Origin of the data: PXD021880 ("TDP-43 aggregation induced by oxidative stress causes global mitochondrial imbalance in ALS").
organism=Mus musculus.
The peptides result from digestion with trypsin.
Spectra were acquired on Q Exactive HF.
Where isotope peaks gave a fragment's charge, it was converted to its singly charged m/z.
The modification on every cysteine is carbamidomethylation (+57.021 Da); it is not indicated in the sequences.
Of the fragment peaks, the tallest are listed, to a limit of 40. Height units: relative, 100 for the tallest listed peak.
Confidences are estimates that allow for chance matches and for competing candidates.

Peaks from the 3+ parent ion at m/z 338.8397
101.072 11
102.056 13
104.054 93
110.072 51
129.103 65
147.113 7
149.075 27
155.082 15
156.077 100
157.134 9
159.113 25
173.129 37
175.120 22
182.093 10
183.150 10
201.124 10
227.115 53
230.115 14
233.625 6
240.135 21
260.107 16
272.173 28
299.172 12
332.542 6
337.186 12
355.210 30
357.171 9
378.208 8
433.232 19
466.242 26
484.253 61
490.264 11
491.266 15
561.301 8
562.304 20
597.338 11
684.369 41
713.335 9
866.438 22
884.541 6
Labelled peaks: 101.07 imm(Q) | 102.06 imm(E) | 104.05 imm(M) | 110.07 imm(H) | 156.08 y1 | 173.13 int SI-28 | 201.12 int SI | 227.12 y2 | 233.63 y4-18^2+ | 260.11 b2 | 299.17 y5^2+ | 355.21 y3 | 378.21 y7^2+ | 433.23 y8-18^2+ | 466.24 y4-18 | 484.25 y4 | 597.34 y5 | 684.37 y6 | 866.44 y8-17
Putative IDs: {"MQASIEKAH": "firm, 99%"}
PTMs: none; Formula: C42H71N13O14S; Mass error: +0.8 ppm; Bond coverage: 7 of 8; Source protein: Nucleophosmin (Npm1, Q5BL09); Protein positions: 249-257; Taxon: Mus musculus